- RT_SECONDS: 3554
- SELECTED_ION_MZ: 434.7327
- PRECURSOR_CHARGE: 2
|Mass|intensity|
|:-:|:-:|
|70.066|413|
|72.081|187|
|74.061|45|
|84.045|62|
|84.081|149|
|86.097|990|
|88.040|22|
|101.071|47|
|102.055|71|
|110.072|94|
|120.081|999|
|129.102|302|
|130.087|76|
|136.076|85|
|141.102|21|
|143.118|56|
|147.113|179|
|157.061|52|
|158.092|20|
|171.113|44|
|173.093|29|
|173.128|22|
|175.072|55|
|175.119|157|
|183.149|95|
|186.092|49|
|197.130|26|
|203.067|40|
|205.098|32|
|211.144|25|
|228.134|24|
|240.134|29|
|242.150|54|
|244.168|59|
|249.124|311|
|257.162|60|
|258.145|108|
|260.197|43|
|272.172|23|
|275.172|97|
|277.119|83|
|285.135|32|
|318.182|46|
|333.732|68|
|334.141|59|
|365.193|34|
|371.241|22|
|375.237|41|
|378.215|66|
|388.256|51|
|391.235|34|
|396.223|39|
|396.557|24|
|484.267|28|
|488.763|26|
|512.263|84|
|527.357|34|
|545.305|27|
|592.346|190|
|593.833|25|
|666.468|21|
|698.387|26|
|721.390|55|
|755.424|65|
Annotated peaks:
84.045 immonium E-H2O
84.081 immonium K-NH3
86.097 immonium L/I
101.071 immonium Q
102.055 immonium E
120.081 immonium F
129.102 y1-H2O
130.087 y1-NH3
147.113 y1
205.098 int(GF)
242.150 int(IQ)
249.124 a2
257.162 y2-H2O
258.145 y2-NH3
275.172 y2
277.119 b2
318.182 int(GFI)
334.141 b3
388.256 y3
592.346 y5
721.390 y6
Candidate: FEGFIQK
Certainty: 99%
Mods: none; Calculated mass: 867.4491 Da; Precursor error: +2.1 ppm; Bonds covered: 6 of 6; Source protein: Mitochondrial 10-formyltetrahydrofolate dehydrogenase (ALDH1L2, Q3SY69); Precursor neutral mass: 867.451 Da

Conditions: Source species: Homo sapiens. Recorded for this sample: material: anti-Flag immunoprecipitate from whole-cell lysate; extract: Flag affinity pull-down, SDS-PAGE gel bands. Proteins were cut into peptides with trypsin. The fragmentation method was HCD, and the measurements were made on Q Exactive HF.